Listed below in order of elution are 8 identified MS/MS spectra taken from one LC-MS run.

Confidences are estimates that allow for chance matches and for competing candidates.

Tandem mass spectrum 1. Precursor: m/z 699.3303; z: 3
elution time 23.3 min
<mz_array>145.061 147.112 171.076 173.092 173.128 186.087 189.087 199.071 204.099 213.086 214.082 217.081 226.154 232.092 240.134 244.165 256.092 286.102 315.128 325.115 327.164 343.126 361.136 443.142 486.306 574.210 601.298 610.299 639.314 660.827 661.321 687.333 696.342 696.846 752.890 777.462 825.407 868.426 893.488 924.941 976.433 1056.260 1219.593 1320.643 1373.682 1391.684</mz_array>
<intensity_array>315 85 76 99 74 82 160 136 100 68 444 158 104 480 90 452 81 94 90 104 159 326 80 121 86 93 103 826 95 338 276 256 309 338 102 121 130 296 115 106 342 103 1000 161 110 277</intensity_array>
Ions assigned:
| m/z | ion |
|---|---|
| 145.061 | b(2) |
| 147.112 | y(1) |
| 173.092 | internal AT |
| 189.087 | internal SE-CO |
| 199.071 | internal SE-H2O |
| 204.099 | a(3) |
| 213.086 | internal PD |
| 214.082 | b(3)-H2O |
| 217.081 | internal SE |
| 226.154 | y(2)-H2O |
| 232.092 | b(3) |
| 244.165 | y(2) |
| 343.126 | b(4)-H2O |
| 361.136 | b(4) |
| 443.142 | internal PDDD |
| 486.306 | y(4) |
| 574.210 | b(7)-H2O |
| 601.298 | y(10)-H2O^2 |
| 610.299 | y(10)^2 |
| 660.827 | y(11)^2 |
| 687.333 | y(12)-H2O^2 |
| 696.342 | y(12)^2 |
| 696.846 | y(12)^2 13C |
| 752.890 | y(13)^2 |
| 777.462 | y(6) |
| 868.426 | y(16)^2 |
| 1219.593 | y(10) |
| 1320.643 | y(11) |
| 1373.682 | y(12)-H2O |
| 1391.684 | y(12) |
Leading candidate: SGSESGSIATPDDDKYNKPK (high)

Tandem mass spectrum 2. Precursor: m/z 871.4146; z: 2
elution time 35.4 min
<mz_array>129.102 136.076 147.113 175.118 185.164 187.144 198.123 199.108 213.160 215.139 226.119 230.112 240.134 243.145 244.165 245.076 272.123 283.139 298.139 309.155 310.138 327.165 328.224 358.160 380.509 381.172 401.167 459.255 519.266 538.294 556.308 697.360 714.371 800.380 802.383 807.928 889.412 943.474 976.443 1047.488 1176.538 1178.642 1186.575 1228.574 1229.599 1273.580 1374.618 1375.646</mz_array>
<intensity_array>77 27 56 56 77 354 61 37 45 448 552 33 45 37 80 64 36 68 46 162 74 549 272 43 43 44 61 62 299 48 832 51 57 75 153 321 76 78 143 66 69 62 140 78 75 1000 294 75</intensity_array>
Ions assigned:
| m/z | ion |
|---|---|
| 175.118 | y(1) |
| 240.134 | b(3) |
| 272.123 | internal SSP |
| 298.139 | internal PEA |
| 309.155 | internal PQT-H2O |
| 327.165 | internal PQT |
| 519.266 | y(4) |
| 800.380 | y(15)^2 |
| 802.383 | y(7) |
| 889.412 | y(8) |
| 976.443 | y(9) |
| 1047.488 | y(10) |
| 1176.538 | y(11) |
| 1273.580 | y(12) |
| 1374.618 | y(13) |
Leading candidate: AAPQTPEASSPADGTWR (high)

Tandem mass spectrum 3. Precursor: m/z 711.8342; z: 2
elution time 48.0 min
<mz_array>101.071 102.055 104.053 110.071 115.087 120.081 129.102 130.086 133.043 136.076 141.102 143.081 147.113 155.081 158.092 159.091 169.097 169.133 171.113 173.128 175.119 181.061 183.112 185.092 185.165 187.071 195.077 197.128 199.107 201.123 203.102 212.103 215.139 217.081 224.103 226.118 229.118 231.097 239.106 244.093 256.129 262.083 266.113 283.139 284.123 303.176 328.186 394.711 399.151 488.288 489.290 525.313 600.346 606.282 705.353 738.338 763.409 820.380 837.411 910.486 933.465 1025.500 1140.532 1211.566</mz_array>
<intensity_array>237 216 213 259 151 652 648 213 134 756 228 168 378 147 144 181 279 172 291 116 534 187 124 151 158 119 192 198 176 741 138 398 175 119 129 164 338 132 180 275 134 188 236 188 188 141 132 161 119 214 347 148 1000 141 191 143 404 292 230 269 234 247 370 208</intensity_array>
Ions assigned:
| m/z | ion |
|---|---|
| 104.053 | immonium M |
| 115.087 | a(2) |
| 143.081 | b(2) |
| 158.092 | y(1)-NH3 |
| 175.119 | y(1) |
| 226.118 | b(3)-H2O |
| 303.176 | y(3) |
| 606.282 | y(6) |
| 705.353 | y(7) |
| 820.380 | y(8) |
| 933.465 | y(9) |
Leading candidate: AATDMLDVTSDAGR (fairly high)

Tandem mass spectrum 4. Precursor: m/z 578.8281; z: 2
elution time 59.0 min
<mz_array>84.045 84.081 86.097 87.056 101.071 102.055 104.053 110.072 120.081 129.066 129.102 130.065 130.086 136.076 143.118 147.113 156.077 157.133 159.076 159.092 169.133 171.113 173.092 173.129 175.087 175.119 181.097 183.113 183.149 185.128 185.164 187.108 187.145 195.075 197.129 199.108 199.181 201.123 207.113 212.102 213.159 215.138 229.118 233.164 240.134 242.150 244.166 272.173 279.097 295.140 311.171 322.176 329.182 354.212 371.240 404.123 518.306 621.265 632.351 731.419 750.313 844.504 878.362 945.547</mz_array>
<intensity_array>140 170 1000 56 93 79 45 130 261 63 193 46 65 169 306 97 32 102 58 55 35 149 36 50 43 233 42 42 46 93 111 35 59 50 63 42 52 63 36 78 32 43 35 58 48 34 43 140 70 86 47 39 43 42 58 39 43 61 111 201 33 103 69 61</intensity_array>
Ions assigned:
| m/z | ion |
|---|---|
| 86.097 | immonium L/I |
| 87.056 | a(1) |
| 120.081 | immonium F |
| 175.119 | y(1) |
| 195.075 | b(2)-NH3 |
| 212.102 | b(2) |
| 295.140 | b(3)-H2O |
| 354.212 | y(3)-NH3 |
| 371.240 | y(3) |
| 518.306 | y(4) |
| 632.351 | y(5) |
| 731.419 | y(6) |
| 844.504 | y(7) |
| 945.547 | y(8) |
Leading candidate: NPTIVNFPVR (high)

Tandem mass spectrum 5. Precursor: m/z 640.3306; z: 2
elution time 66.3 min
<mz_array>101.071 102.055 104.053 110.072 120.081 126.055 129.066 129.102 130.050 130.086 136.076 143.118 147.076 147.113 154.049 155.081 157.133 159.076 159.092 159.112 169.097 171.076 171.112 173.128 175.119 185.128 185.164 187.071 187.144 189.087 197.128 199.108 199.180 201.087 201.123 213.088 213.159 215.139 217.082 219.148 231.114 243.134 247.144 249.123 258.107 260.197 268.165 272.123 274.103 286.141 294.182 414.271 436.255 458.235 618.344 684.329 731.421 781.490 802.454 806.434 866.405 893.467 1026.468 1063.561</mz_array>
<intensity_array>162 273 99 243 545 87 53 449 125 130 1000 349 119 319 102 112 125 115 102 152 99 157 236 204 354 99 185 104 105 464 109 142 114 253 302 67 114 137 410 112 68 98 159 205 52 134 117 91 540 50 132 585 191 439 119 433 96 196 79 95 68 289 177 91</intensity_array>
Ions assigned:
| m/z | ion |
|---|---|
| 102.055 | immonium E |
| 120.081 | immonium F |
| 129.102 | y(1)-H2O |
| 130.086 | y(1)-NH3 |
| 147.113 | y(1) |
| 189.087 | a(2) |
| 217.082 | b(2) |
| 258.107 | internal DAA |
| 274.103 | b(3) |
| 294.182 | y(2) |
| 436.255 | y(4) |
| 806.434 | y(8) |
| 893.467 | y(9) |
| 1063.561 | y(11) |
Leading candidate: SEGLSDAAIAAFK (high)

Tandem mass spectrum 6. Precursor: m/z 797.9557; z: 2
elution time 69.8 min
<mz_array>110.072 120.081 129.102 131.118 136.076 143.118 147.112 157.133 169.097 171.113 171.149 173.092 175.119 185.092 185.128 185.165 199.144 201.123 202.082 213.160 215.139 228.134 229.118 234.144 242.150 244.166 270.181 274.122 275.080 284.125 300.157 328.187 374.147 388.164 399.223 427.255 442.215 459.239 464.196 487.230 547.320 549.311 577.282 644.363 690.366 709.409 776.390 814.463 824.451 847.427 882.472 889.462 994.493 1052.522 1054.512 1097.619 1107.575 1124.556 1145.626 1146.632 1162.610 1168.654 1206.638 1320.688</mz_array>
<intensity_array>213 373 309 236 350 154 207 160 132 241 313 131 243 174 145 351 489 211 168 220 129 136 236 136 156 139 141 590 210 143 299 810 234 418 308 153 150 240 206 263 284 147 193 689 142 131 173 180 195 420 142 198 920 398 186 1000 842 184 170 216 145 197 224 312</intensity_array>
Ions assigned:
| m/z | ion |
|---|---|
| 129.102 | y(1)-H2O |
| 147.112 | y(1) |
| 171.149 | a(2) |
| 199.144 | b(2) |
| 270.181 | internal VGL |
| 284.125 | internal PAD |
| 300.157 | internal EVA |
| 328.187 | b(3) |
| 399.223 | y(8)-NH3^2 |
| 427.255 | b(4) |
| 459.239 | y(4)-NH3 |
| 549.311 | y(11)^2 |
| 644.363 | y(6) |
| 690.366 | y(14)-NH3^2 |
| 814.463 | y(8) |
| 1097.619 | y(11) |
| 1168.654 | y(12) |
Leading candidate: VVEVAPSVGLPADLTK (high)

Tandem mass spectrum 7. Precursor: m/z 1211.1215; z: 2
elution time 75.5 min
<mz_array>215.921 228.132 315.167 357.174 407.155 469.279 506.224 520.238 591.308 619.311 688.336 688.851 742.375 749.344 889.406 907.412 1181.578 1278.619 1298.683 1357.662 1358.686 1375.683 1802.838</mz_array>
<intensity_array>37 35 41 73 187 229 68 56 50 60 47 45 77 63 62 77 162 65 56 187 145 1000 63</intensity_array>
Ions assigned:
| m/z | ion |
|---|---|
| 228.132 | b(2) |
| 315.167 | internal ISN |
| 357.174 | b(3) |
| 407.155 | internal NEY |
| 469.279 | y(5) |
| 506.224 | internal NEYV |
| 520.238 | b(4) |
| 591.308 | a(5) |
| 619.311 | b(5) |
| 688.336 | y(15)^2 |
| 742.375 | y(8) |
| 1181.578 | y(13) |
| 1278.619 | y(14) |
| 1357.662 | y(15)-H2O |
| 1375.683 | y(15) |
Leading candidate: INEYVISNIPPGPLGDDGTPGPAK (fairly high)

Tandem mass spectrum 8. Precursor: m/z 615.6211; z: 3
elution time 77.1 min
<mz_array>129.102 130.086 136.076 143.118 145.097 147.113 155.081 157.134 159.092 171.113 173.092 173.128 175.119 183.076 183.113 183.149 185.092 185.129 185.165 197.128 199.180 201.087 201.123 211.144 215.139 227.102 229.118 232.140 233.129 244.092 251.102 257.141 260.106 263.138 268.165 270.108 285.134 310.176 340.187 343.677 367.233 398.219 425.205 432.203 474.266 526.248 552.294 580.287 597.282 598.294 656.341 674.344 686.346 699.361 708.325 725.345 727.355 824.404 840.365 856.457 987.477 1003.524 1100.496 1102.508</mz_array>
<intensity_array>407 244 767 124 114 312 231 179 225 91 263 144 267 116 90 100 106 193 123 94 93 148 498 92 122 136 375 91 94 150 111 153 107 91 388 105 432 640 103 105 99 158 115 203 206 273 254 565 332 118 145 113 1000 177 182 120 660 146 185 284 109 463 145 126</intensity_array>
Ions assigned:
| m/z | ion |
|---|---|
| 129.102 | y(1)-H2O |
| 130.086 | y(1)-NH3 |
| 136.076 | immonium Y |
| 147.113 | y(1) |
| 173.092 | a(2) |
| 183.076 | b(2)-H2O |
| 201.087 | b(2) |
| 310.176 | y(2) |
| 398.219 | internal LFH |
| 425.205 | y(3) |
| 432.203 | internal FHF |
| 526.248 | y(4) |
| 580.287 | b(5)-H2O |
| 597.282 | y(5) |
| 598.294 | b(5) |
| 708.325 | y(6)-NH3 |
| 725.345 | y(6) |
| 727.355 | b(6)-H2O |
| 824.404 | b(7)-H2O |
| 840.365 | y(7) |
| 987.477 | b(8)-H2O |
| 1100.496 | y(9) |
| 1102.508 | b(9)-H2O |
Leading candidate: EALFHFPYDQATDYK (high)

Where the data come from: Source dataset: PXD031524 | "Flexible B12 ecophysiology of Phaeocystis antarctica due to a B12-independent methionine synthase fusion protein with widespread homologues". Material from Phaeocystis antarctica was analysed. Proteolysis was carried out with trypsin. MS used: Q Exactive.